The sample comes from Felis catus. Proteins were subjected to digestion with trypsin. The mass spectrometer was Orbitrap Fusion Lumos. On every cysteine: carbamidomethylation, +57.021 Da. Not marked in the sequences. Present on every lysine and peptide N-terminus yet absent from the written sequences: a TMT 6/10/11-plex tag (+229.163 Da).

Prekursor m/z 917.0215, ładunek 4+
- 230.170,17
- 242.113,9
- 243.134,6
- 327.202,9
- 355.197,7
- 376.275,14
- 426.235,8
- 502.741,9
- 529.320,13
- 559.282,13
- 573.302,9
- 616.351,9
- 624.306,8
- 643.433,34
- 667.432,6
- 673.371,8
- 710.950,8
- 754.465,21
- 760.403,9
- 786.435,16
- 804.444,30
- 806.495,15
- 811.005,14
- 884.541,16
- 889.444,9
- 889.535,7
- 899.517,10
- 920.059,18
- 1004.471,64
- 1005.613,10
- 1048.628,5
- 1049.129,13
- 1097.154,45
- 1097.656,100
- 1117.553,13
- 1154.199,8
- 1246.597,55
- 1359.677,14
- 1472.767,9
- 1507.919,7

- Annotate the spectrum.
  376.275 [y(1) +K]; 643.433 [y(4) +PGI]; 806.495 [y(5) +Y]; 667.432 [y(8)++ +GLK]; 710.950 [y(9)++ +S]; 1507.919 [y(10) +S]; 754.465 [y(10)++]; 811.005 [y(11)++ +I]; 884.541 [y(12)++ +F]; 920.059 [y(13)++ +A]; 1048.628 [y(16)++ +SGL]; 1097.154 [y(17)++ +P]; 529.320 [b(3) +GIE]; 616.351 [b(4) +S]; 673.371 [b(5) +G]; 760.403 [b(6) +S]; 889.444 [b(7) +E]; 1004.471 [b(8) +D]; 1117.553 [b(9) +L]; 1246.597 [b(10) +E]; 1359.677 [b(11) +I]; 1472.767 [b(12) +L]; 242.113 [int. PSG]; 243.134 [int. IE]; 355.197 [int. LPSG]; 426.235 [int. PSGLA]; 573.302 [int. PSGLAF]; 230.170 [intact tag]; 1097.656 [y(17)++ isotope]

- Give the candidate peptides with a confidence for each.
  - GIESGSEDLEILPSGLAFISSGLKYPGIK	99%

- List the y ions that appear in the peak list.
  y1, y4, y5, y8, y9, y10, y11, y12, y13, y16 and y17.